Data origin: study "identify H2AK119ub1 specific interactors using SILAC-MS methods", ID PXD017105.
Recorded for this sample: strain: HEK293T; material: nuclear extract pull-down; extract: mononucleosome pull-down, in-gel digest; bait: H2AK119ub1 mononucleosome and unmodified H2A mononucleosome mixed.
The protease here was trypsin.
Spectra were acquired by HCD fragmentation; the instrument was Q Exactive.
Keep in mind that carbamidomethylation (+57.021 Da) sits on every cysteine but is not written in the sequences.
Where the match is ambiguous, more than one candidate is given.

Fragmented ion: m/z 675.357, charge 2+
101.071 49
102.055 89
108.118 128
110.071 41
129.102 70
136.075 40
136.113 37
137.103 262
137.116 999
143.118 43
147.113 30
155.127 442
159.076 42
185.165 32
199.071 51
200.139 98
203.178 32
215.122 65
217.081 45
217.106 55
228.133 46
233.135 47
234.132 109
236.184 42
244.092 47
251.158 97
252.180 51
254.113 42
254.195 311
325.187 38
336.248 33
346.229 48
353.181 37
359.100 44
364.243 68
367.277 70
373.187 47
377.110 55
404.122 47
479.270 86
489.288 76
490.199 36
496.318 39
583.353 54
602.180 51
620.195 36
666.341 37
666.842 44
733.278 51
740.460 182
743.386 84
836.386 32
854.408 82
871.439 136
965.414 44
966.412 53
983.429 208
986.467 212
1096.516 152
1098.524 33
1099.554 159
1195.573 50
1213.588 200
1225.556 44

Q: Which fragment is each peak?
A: 155.13 -> y1, 254.20 -> y2, 367.28 -> y3, 496.32 -> y4, 583.35 -> y5, 743.39 -> y6, 871.44 -> y7, 986.47 -> y8, 1099.55 -> y9, 1213.59 -> y10, 251.16 -> b2, 364.24 -> b3, 479.27 -> b4, 983.43 -> b8, 1096.52 -> b9, 1195.57 -> b10, 137.12 -> y1-H2O, 236.18 -> y2-H2O, 234.13 -> b2-NH3, 346.23 -> b3-H2O, 836.39 -> b7-H2O, 965.41 -> b8-H2O, 966.41 -> b8-NH3, 336.25 -> a3, 666.34 -> p-H2O^2, 666.84 -> p-NH3^2, 199.07 -> int SE-H2O, 200.14 -> int NI-CO, 217.08 -> int SE, 228.13 -> int NI, 244.09 -> int DQ, 359.10 -> int CSE-H2O, 377.11 -> int CSE, 404.12 -> int DQC, 490.20 -> int CSEI, 101.07 -> Imm-Q, 102.06 -> Imm-E

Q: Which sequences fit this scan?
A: K[+8.0142]NIDQCSEIVK[+8.0142] [confident]

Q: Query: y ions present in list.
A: y1, y2, y3, y4, y5, y6, y7, y8, y9 and y10.

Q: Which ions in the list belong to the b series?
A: b2, b3, b4, b8, b9 and b10.

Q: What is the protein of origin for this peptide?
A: DNA repair protein RAD50 (RAD50, Q92878), residues 1291 to 1301.

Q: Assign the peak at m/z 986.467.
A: The peak at m/z 986.467 is assigned to y8, which represents the last 8 residues (DQCSEIVK), charge 1+.